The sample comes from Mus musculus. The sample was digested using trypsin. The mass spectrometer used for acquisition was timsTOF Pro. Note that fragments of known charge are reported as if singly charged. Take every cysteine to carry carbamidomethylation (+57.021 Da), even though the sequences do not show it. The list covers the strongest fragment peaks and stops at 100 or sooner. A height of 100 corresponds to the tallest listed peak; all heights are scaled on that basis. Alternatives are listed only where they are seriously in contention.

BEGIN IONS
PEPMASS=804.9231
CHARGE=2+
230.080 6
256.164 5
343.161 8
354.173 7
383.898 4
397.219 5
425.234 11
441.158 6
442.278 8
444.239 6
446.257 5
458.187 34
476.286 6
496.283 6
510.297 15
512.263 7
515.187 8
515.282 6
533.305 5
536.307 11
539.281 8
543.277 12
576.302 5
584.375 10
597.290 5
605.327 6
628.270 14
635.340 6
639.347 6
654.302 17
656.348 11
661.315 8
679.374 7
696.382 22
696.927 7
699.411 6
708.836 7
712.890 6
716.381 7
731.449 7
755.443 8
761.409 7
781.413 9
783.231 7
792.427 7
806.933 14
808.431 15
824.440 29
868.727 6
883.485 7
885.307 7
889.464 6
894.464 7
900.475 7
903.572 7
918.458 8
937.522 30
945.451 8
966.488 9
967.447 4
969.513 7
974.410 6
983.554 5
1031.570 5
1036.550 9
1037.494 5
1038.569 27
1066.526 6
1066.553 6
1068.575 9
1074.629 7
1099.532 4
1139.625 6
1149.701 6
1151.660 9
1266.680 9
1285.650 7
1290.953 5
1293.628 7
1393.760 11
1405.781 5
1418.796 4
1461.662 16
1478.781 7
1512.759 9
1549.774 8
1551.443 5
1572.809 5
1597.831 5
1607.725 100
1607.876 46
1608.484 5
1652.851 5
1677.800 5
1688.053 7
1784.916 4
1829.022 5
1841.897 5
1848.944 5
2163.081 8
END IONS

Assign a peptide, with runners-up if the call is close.
DNIDITLQWLIQH
Probability: 99%

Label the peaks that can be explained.
b2: 230.080
b3: 343.161
y3: 397.219
b4-NH3: 441.158
b4: 458.187
y4: 510.297
b6-H2O: 654.302
y5: 696.382
y6: 824.440
y7: 937.522
y8: 1038.569
b9: 1099.532
y9: 1151.660
y10: 1266.680